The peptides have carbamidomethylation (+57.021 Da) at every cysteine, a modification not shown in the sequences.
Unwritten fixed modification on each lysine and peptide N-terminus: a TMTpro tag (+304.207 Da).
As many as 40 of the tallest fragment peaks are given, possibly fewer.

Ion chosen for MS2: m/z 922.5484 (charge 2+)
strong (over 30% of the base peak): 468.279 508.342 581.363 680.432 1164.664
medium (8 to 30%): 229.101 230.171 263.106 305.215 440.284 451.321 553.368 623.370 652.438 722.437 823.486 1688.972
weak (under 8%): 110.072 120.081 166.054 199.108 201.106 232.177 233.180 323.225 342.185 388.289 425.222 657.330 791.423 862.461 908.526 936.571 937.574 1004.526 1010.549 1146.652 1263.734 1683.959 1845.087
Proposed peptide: YIVPMLTVDGK
Conf.: secure, 99%
Theoretical neutral mass: 1843.0774 Da
Precursor error: +2.6 ppm
Explained intensity: 82%
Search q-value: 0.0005
Source protein: Aldo-keto reductase family 1 member A1 (AKR1A1, P14550)
Protein positions: 298-308
Residues the ladder does not order: P4-M5
Peak labels:
| m/z | ion |
|---|---|
| 581.363 | b2 |
| 468.279 | b1 |
| 680.432 | b3 |
| 508.342 | y2 |
| 1164.664 | y8 |
| 440.284 | a1 |
| 305.215 | tag ion |
| 623.370 | y3 |
| 451.321 | y1 |
| 553.368 | a2 |
| 823.486 | y5 |
| 652.438 | a3 |
| 722.437 | y4 |
| 229.101 | int. PM |
| 342.185 | int. PML |
| 908.526 | b5 |
| 1263.734 | y9 |
| 1146.652 | y8-H2O |
| 937.574 | y6 13C |
| 201.106 | int. PM-CO |
| 657.330 | int. PMLTVD |
| 936.571 | y6 |

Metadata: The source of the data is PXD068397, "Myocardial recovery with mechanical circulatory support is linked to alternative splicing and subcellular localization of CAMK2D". Source organism: Homo sapiens. The peptides come from proteins digested with trypsin. Analysis was carried out on Q Exactive HF-X. Fragment peaks have been charge-reduced to 1+ wherever their charge could be determined.